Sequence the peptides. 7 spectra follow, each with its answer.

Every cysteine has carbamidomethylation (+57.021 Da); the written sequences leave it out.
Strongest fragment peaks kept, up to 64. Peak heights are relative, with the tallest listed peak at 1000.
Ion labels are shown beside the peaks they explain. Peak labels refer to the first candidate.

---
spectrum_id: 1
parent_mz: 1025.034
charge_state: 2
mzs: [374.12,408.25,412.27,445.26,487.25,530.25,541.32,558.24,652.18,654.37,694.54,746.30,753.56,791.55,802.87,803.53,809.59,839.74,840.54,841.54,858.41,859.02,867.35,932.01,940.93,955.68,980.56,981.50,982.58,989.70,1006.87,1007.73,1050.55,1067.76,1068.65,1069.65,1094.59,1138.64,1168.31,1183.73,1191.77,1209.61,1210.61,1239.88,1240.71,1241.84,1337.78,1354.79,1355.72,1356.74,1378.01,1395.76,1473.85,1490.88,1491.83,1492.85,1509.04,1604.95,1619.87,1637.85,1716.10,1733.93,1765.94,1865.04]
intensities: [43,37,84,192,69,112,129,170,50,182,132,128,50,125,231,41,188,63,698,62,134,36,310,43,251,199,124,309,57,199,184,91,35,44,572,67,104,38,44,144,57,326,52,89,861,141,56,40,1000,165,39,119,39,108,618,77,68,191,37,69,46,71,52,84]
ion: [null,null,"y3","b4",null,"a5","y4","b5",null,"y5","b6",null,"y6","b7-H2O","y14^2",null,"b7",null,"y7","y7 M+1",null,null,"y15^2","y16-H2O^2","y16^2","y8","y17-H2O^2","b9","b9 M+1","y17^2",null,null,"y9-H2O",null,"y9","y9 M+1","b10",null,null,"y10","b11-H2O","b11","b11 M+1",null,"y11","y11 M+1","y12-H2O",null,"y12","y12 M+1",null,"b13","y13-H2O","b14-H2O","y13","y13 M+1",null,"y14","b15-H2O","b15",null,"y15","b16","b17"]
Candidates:
#1 APFEIK(+8)DGDLDSVIEQVR(+10) (prob. 0.99)
Modified residues: a heavy SILAC label on K6 and a heavy SILAC label on R18
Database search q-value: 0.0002
Neutral mass: 2048.053 Da

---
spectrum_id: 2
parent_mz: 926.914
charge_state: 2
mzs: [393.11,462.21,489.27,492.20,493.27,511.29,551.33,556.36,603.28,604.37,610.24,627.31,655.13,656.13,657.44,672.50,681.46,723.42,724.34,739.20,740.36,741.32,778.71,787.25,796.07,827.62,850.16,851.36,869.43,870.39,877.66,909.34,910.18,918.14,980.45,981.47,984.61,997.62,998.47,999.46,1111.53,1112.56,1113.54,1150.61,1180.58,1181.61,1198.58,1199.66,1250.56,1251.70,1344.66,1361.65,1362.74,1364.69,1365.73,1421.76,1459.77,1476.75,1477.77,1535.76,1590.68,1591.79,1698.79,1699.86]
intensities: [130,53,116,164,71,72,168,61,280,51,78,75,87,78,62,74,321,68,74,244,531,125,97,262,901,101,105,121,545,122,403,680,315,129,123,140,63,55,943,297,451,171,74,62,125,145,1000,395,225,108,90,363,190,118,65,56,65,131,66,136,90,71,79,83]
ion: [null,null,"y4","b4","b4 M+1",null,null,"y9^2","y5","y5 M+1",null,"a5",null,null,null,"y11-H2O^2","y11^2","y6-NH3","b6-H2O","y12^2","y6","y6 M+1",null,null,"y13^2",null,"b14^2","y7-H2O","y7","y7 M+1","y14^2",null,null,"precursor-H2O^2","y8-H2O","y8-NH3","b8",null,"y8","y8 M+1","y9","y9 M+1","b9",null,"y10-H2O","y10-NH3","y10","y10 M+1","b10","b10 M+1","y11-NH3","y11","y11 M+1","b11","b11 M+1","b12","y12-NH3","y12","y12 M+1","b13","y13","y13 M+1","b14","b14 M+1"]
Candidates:
#1 VYNDYSIEEHNGNYK(+8) (prob. 0.99)
Modified residues: a heavy SILAC label on K15
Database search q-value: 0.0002
Neutral mass: 1851.813 Da

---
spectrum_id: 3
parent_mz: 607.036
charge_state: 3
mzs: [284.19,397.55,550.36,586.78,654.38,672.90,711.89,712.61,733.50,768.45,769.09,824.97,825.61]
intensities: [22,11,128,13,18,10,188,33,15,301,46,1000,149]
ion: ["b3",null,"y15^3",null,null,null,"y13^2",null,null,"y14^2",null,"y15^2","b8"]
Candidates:
#1 AVLIDAIEAALITAYK(+8)K(+8) (prob. 0.90)
Modified residues: a heavy SILAC label on K16 and a heavy SILAC label on K17
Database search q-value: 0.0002
Neutral mass: 1818.086 Da

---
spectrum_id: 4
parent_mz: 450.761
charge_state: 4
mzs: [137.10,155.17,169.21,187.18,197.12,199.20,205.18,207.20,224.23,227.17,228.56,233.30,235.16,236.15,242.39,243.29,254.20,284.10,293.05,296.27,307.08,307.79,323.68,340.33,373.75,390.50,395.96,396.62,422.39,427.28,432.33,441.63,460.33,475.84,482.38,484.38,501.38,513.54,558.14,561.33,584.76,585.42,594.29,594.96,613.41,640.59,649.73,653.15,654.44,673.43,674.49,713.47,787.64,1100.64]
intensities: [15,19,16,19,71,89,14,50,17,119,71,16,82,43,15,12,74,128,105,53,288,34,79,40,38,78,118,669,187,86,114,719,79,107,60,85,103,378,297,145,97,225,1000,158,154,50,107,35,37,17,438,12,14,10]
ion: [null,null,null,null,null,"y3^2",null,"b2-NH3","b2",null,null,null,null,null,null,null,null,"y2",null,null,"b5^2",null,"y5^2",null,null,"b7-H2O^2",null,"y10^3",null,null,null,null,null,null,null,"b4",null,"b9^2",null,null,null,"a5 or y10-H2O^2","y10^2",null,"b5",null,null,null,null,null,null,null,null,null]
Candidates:
#1 SK(+8)FIEPSVEEIK(+8)LEK(+8) (prob. 0.99)
Modified residues: a heavy SILAC label on K2, a heavy SILAC label on K12 and a heavy SILAC label on K15
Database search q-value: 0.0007
Neutral mass: 1799.015 Da

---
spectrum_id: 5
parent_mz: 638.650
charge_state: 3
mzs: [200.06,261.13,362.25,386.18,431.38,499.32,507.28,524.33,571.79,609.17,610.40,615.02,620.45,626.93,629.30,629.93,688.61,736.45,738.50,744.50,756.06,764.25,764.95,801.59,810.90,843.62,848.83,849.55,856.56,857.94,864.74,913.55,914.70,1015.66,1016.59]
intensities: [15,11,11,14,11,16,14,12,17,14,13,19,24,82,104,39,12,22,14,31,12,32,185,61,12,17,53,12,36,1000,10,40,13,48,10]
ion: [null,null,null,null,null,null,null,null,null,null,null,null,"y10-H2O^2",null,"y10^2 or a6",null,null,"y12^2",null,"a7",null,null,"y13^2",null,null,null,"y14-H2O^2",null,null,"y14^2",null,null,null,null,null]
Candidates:
#1 AQWGTLDEFK(+8)NEFANK(+8) (prob. 0.90)
Modified residues: a heavy SILAC label on K10 and a heavy SILAC label on K16
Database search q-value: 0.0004
Neutral mass: 1912.928 Da

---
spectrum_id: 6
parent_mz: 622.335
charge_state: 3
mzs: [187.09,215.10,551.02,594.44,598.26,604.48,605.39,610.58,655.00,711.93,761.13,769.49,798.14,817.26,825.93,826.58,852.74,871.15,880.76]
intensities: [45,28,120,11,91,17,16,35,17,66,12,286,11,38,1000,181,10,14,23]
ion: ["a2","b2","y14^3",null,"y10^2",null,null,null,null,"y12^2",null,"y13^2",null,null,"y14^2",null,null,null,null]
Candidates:
#1 DVLDNIFDQLVLSTHK(+8) (prob. 0.90)
Modified residues: a heavy SILAC label on K16
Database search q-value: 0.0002
Neutral mass: 1863.983 Da

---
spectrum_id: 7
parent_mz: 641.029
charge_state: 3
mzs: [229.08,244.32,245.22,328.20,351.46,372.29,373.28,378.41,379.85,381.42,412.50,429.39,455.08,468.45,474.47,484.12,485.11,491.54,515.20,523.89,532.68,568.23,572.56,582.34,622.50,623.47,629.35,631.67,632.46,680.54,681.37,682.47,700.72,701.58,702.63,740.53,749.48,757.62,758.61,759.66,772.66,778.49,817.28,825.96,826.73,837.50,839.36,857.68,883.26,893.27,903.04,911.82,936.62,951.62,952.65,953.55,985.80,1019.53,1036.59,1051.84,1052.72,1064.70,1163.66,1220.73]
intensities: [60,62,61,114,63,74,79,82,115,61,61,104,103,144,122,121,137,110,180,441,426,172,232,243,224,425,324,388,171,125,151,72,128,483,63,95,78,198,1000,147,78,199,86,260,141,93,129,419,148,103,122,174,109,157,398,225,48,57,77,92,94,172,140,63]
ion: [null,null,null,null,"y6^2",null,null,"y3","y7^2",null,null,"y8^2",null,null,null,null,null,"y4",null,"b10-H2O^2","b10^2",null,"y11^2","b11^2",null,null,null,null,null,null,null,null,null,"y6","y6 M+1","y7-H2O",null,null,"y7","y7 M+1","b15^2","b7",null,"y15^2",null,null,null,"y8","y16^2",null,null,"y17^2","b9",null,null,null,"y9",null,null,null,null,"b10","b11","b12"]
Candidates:
#1 VGNPR(+10)EDGTQVGPIISK(+8)K(+8) (prob. 0.99)
Modified residues: a heavy SILAC label on R5, a heavy SILAC label on K17 and a heavy SILAC label on K18
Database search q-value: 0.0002
Neutral mass: 1920.065 Da

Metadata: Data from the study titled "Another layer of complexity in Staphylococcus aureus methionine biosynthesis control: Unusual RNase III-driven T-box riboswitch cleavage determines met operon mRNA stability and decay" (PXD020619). The material is from Staphylococcus aureus subsp. aureus str. Newman. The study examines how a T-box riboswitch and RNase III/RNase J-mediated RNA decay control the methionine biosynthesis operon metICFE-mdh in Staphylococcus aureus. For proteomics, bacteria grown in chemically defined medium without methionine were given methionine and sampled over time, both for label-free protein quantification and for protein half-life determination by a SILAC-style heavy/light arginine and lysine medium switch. The peptides result from digestion with trypsin. Expect fragment mass errors of up to 0.5 m/z.